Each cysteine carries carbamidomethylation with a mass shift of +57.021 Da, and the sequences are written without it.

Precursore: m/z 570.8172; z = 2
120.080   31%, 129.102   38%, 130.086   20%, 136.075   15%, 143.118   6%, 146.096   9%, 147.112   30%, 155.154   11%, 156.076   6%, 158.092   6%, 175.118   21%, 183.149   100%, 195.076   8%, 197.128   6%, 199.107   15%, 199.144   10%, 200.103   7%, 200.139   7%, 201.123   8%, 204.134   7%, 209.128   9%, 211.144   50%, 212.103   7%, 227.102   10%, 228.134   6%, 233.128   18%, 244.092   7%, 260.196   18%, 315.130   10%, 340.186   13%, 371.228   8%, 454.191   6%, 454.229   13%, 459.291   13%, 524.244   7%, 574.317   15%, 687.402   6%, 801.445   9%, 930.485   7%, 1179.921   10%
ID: (+26)-LAENIDAQLK
Estimated probability: 90%
Modified residues: an acetaldehyde adduct on the N-terminus
Monoisotopic mass: 1139.6186 Da
Precursor mass error: +1.1 ppm
Intensity explained: 63%
Bond coverage: 7 of 9
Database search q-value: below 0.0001
Protein match: Nuclear pore glycoprotein p62 (NUP62, P37198)
Taxon: Homo sapiens
Residues the ladder does not order: L1-A2, A7-Q8
Ions assigned:
y1-H2O: 129.102
y1-NH3: 130.086
y1: 147.112
a2: 183.149
int AQ: 200.103
int NI-CO: 200.139
b2: 211.144
int NI: 228.134
int EN: 244.092
y2: 260.196
int AEN: 315.130
b3: 340.186
y3-NH3: 371.228
b4: 454.229
y4: 459.291
y5: 574.317
y6: 687.402
y7: 801.445
y8: 930.485

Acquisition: The sample originates from Homo sapiens. The study characterises S656, a molecular glue degrader that drives CRL4-dependent degradation of cyclin K, found in a phenotypic screen of primary acute myeloid leukemia specimens. Whole-proteome mass spectrometry compared OCI-AML5 cells treated for 5 hours with 8 µM S656 or DMSO vehicle in biological triplicate. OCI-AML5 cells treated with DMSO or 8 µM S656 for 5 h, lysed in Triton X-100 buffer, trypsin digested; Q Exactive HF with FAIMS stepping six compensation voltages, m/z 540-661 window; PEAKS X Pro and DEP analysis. Sample conditions: strain: OCI-AML5; material: cells. The digestion used trypsin. Fragmentation was carried out by HCD, with Q Exactive HF as the instrument.